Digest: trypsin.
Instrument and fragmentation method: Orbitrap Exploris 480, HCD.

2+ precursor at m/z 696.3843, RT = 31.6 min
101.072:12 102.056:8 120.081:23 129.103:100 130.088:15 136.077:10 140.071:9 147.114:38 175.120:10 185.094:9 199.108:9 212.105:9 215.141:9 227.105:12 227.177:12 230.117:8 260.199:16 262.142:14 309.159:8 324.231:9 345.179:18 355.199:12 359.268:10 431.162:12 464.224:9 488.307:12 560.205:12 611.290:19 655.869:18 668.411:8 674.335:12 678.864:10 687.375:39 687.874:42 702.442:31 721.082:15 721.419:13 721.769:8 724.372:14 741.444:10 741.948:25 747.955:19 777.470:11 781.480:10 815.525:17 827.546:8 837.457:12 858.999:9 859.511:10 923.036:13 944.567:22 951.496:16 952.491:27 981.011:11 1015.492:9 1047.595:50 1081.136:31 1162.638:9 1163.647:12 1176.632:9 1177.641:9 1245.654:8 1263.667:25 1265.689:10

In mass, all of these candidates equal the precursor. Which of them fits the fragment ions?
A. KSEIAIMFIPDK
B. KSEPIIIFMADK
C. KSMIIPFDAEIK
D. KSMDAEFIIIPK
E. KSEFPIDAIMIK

B
b and y ions with a match: 7 for A, 13 for B, 5 for C, 4 for D and 7 for E.

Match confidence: 0.99
Marked peaks:
m/z 147.114: y1
m/z 262.142: y2
m/z 464.224: y4
m/z 611.290: y5
m/z 724.372: y6
m/z 837.457: y7
m/z 1047.595: y9
m/z 1176.632: y10
m/z 1263.667: y11
m/z 345.179: b3
m/z 668.411: b6
m/z 781.480: b7
m/z 1245.654: b11
m/z 129.103: y1-18
m/z 130.088: y1-17
m/z 199.108: b2-17
m/z 687.375: prec-18^2
m/z 687.874: prec-17^2
m/z 324.231: int(PII)
m/z 102.056: Imm-E
m/z 120.081: Imm-F
m/z 1177.641: y10+i